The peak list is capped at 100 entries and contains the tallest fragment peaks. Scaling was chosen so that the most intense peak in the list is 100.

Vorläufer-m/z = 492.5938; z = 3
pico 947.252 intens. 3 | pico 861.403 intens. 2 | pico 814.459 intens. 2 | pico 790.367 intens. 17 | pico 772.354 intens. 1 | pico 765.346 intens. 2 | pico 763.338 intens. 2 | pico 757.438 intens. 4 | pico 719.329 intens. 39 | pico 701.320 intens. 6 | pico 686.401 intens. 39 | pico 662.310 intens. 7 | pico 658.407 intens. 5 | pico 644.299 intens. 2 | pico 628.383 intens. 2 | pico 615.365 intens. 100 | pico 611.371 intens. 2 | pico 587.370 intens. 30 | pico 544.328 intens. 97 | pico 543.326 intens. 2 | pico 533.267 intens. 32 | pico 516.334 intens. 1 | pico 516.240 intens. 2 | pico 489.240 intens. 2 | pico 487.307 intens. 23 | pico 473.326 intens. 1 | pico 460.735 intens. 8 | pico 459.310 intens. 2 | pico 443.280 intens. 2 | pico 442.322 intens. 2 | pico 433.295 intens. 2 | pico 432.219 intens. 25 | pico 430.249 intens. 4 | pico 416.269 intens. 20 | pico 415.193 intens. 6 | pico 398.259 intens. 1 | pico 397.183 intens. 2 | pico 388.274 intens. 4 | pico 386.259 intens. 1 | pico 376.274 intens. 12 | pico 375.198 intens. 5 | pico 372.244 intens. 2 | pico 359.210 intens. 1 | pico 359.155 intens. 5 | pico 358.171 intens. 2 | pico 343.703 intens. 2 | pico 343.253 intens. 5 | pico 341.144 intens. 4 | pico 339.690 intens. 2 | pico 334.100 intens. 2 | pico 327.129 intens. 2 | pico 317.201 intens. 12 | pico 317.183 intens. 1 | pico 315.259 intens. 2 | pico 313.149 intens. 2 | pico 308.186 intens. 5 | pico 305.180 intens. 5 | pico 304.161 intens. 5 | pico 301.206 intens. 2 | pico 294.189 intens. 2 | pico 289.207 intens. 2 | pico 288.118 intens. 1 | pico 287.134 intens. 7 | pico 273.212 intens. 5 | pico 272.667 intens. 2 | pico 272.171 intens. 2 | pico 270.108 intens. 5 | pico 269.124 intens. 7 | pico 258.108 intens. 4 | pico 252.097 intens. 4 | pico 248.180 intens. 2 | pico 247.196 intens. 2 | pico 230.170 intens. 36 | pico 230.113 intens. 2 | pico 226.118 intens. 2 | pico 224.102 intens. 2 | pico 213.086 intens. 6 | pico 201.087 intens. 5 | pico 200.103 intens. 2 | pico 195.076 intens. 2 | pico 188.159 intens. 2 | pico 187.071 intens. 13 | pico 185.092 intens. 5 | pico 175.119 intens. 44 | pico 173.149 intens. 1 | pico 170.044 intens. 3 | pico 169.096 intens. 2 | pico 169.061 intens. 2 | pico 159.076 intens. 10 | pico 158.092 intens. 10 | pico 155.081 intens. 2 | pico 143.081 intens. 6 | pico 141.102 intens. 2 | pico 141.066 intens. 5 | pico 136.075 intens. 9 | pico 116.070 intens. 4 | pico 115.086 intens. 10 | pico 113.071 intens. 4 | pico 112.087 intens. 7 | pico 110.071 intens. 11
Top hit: (+229.16)-SVAGAAAGETGAER, near certain
Theoretical neutral mass: 1474.7579 Da
Precursor error: +1.1 ppm
Intensity explained: 80%
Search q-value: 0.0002
Species: Chlamydomonas reinhardtii
Observed mass: 1474.760 Da
Matched peaks: 112.09 = imm R-NH3 | 115.09 = int AA-CO | 141.07 = int TG-H2O | 143.08 = int AA | 158.09 = y1-NH3 | 159.08 = int TG | 169.06 = int GE-H2O | 175.12 = y1 | 187.07 = int GE | 200.10 = int AGA | 201.09 = int AE | 230.11 = int TGA | 230.17 = tag ion | 258.11 = int AGE | 270.11 = int GET-H2O | 287.13 = y2-NH3 | 288.12 = int GET | 289.21 = a1 | 304.16 = y2 | 317.20 = b1 | 358.17 = y3-NH3 | 359.16 = int AGET | 375.20 = y3 | 388.27 = a2 | 398.26 = b2-H2O | 415.19 = y4-NH3 | 416.27 = b2 | 432.22 = y4 | 459.31 = a3 | 487.31 = b3 | 516.24 = y5-NH3 | 516.33 = a4 | 533.27 = y5 | 544.33 = b4 | 587.37 = a5 | 615.37 = b5 | 644.30 = y6-H2O | 658.41 = a6 | 662.31 = y6 | 686.40 = b6 | 701.32 = y7-H2O | 719.33 = y7 | 757.44 = b7 | 772.35 = y8-H2O | 790.37 = y8 | 814.46 = b8 | 861.40 = y9

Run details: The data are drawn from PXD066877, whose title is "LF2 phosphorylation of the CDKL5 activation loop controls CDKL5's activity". organism=Chlamydomonas reinhardtii. Flagella proteins separated by SDS-PAGE, in-gel trypsin digestion, TMT 6-plex labelling, high-pH reversed-phase fractionation (8 fractions) or Fe-NTA phosphopeptide enrichment; nanoLC C18 on Q Exactive Plus or Orbitrap Fusion. Recorded for this sample: method: TMT 6-plex, Q Exactive Plus. The digesting enzyme was trypsin. Tandem mass spectra were obtained by HCD.